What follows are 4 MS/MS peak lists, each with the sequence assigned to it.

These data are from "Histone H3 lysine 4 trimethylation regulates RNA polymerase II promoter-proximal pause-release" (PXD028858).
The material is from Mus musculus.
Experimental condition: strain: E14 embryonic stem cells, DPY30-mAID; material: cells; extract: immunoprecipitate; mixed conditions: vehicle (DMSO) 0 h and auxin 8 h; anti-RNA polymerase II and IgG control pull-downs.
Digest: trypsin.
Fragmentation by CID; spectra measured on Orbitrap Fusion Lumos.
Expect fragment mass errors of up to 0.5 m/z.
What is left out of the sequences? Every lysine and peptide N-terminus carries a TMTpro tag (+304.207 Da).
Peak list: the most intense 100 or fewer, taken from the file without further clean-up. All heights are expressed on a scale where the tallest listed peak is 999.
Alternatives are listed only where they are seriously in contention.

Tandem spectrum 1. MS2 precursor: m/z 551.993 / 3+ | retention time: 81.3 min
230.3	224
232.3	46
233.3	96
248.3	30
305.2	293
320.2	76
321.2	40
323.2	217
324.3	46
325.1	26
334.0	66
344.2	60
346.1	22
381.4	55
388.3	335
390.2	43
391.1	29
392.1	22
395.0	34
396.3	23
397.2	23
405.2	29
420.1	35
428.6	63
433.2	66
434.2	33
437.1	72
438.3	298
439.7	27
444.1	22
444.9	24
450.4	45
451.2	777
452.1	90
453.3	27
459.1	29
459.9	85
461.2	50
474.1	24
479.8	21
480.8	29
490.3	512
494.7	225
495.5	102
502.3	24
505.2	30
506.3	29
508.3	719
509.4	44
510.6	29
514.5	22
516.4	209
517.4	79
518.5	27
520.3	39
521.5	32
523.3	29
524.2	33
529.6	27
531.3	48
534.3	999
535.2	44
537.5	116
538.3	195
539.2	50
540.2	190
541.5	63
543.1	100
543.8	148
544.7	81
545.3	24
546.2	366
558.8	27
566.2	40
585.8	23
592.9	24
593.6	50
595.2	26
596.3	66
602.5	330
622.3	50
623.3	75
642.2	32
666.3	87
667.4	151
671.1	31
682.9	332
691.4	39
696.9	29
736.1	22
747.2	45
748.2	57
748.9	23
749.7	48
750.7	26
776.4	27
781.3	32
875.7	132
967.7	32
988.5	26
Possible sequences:
* DLNEVLQSK (95%)
Measured neutral mass: 1652.957 Da
Ions assigned: 420.1 b1, 438.3 b5^2, 451.2 y1, 452.1 y1 isotope, 494.7 b6^2, 538.3 y2, 539.2 y2 isotope, 546.2 p-18^3, 602.5 b8^2, 666.3 y3, 776.4 b4, 988.5 b6

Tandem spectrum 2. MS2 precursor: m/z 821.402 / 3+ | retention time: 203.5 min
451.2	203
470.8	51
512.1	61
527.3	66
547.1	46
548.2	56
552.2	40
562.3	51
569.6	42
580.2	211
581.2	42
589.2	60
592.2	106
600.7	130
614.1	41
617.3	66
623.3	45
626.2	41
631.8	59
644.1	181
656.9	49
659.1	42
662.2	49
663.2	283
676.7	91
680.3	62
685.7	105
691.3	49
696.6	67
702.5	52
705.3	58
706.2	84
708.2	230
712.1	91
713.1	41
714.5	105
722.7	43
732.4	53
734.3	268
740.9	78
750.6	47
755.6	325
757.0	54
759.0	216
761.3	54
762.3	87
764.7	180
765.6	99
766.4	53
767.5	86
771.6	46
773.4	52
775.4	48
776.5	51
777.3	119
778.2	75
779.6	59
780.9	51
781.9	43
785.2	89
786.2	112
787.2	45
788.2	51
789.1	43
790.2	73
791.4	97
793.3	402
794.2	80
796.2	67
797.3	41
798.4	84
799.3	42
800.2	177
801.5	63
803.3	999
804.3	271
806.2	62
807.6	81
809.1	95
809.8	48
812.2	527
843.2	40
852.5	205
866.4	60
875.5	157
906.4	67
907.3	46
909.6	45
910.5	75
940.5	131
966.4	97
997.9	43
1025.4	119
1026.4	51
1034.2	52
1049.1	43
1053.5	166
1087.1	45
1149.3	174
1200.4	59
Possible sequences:
* FDLLFIM(+15.99)LDQM(+15.99)DPEQDR (99%)
Measured neutral mass: 2461.184 Da
Ions assigned: 547.1 y4, 626.2 y5-18, 644.1 y5, 662.2 b3-18, 680.3 b3, 775.4 b4-18, 793.3 b4, 794.2 b4 isotope, 852.5 b11^2, 940.5 b5, 1034.2 y8, 1053.5 b6, 1149.3 y9

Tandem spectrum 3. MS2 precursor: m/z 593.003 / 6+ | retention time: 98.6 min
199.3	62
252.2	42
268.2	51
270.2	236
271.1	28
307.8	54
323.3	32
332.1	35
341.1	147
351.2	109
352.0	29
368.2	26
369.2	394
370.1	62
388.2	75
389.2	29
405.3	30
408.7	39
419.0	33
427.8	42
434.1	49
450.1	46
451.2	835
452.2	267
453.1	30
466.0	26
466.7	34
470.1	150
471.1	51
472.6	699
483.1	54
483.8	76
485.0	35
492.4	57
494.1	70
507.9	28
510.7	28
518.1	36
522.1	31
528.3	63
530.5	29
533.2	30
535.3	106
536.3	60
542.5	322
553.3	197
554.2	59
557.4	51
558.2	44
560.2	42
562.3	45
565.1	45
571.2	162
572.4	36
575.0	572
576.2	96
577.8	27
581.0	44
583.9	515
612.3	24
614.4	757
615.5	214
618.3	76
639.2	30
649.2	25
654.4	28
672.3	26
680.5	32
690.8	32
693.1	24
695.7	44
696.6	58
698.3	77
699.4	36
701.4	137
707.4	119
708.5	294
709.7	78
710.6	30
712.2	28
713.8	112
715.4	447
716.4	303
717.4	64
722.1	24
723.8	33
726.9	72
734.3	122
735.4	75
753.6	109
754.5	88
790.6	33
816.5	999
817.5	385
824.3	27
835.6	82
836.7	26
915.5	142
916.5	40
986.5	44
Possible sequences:
* TFTVTEKPEVIDASELTPAVTTYK (99%)
Measured neutral mass: 3551.974 Da
Ions assigned: 451.2 y1, 452.2 y1 isotope, 535.3 b2-18, 542.5 y7^2, 553.3 b2, 554.2 b2 isotope, 614.4 y2, 615.5 y2 isotope, 654.4 b3, 708.5 b7^2, 713.8 y10^2, 715.4 y3, 816.5 y4, 817.5 y4 isotope, 915.5 y5, 916.5 y5 isotope, 986.5 y6

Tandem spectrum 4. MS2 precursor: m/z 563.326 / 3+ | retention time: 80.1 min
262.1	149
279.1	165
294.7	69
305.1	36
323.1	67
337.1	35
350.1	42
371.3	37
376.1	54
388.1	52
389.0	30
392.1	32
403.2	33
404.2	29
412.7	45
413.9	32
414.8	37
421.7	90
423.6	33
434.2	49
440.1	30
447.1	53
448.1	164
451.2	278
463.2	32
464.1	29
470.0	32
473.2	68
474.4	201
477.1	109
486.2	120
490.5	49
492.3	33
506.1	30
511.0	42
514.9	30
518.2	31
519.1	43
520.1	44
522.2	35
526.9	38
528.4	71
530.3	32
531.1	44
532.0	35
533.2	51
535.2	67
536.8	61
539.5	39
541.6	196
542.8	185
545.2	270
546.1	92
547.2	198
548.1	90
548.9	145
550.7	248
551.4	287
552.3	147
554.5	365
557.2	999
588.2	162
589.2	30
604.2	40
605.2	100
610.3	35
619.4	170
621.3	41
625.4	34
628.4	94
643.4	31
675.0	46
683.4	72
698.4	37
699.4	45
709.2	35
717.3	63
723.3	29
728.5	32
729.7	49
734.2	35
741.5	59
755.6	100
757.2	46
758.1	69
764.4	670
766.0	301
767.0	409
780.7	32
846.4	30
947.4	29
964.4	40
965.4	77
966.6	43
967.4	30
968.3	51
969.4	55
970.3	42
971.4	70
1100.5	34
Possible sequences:
* VLSHTEEHK (99%)
Measured neutral mass: 1686.956 Da
Ions assigned: 421.7 b5^2, 451.2 y1, 474.4 y5^2, 486.2 b6^2, 550.7 b7^2, 557.2 p-18^3, 588.2 y2, 589.2 y2 isotope, 619.4 b8^2, 741.5 b4